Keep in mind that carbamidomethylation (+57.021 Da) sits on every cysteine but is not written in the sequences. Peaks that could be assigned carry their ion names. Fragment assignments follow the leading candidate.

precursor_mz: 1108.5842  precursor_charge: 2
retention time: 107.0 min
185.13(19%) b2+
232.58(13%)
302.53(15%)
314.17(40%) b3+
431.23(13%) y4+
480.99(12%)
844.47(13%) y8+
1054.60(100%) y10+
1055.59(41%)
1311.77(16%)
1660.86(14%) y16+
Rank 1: LAELESFDSGLPITQALGQAR (good, 90%)
Mods: none; Chemical formula: C97H158N26O33; Matched intensity: 67%; Backbone bonds with an ion: 6 of 20; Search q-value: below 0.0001; Order taken from the database: L1-A2, L4-E5, S6-L11, P12-I13, T14-L17, G18-R21

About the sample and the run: The biological material was derived from Microbacterium sp. LEw-1055. Recorded for this sample: strain: Viu22. Enzyme used for proteolysis: trypsin. Run on Q Exactive HF.